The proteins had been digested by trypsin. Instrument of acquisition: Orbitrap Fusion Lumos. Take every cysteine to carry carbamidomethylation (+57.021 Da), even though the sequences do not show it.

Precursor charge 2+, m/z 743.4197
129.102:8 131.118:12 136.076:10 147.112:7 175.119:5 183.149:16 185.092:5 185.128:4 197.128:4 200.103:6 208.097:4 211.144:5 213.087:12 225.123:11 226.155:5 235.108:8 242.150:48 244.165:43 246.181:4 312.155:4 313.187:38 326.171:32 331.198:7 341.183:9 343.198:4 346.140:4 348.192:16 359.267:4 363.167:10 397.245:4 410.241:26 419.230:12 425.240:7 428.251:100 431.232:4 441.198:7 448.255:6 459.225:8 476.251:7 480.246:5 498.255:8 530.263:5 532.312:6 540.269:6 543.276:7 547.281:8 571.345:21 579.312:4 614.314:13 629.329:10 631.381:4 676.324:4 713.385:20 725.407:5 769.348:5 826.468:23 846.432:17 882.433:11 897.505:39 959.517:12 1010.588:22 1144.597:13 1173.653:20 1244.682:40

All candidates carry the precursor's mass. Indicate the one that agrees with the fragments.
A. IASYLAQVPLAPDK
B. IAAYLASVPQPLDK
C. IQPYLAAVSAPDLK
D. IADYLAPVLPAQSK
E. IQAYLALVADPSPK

IQAYLALVADPSPK, candidate E.

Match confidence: confident, 99%
Annotated peaks:
y1-18	129.102
imm(Y)	136.076
y1	147.112
int(PS)	185.092
int(LA)	185.128
int(QA)	200.103
int(DP)	213.087
b2-17	225.123
y2-18	226.155
int(AY)	235.108
b2	242.150
y2	244.165
b3	313.187
y3	331.198
y7-18^2+	348.192
int(QAY)	363.167
y4-18	410.241
int(AYLA)	419.230
y4	428.251
a4	448.255
b4-17	459.225
b4	476.251
y5	543.276
y6	614.314
y7	713.385
y8	826.468
y9	897.505
y10	1010.588
y11	1173.653
y12	1244.682